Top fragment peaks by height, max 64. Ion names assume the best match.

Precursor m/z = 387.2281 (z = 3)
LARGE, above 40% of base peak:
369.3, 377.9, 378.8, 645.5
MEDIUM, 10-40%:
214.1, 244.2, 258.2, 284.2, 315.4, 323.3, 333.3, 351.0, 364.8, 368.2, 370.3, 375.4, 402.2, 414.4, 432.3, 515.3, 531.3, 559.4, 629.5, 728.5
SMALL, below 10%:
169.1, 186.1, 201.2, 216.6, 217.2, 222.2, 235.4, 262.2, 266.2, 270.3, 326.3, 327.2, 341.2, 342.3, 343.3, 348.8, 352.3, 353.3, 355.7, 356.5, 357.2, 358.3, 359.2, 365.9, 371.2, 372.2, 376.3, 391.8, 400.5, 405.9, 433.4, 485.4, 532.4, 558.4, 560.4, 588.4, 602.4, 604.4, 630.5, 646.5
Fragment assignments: {"169.1": "b2-17", "186.1": "b2", "258.2": "b5(2+)", "266.2": "y5(2+)", "284.2": "b3-17", "315.4": "b6(2+)", "323.3": "y6(2+)", "333.3": "y3", "364.8": "b7(2+)", "402.2": "b4", "414.4": "b8(2+) or y4-18", "432.3": "y4", "433.4": "y4+i", "515.3": "b5", "531.3": "y5", "532.4": "y5+i", "629.5": "b6", "630.5": "b6+i", "645.5": "y6", "646.5": "y6+i", "728.5": "b7"}
Likeliest peptide: KGDTINVVVSK
Estimated probability: 99%
Formula: C50H90N14O17
Precursor error: +1.4 ppm
Share of listed intensity explained: 40%
Cleavages seen: 6 of 10
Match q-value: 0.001
Residues whose order the peaks leave open: K1-G2, D3-T4, V9-K11

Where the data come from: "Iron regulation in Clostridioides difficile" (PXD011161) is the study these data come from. The analysed material came from Clostridioides difficile 050-P50-2011. The proteins had been digested by trypsin. Mass spectrometer LTQ Orbitrap Elite, fragmentation CID. Expect fragment mass errors of up to 0.5 m/z.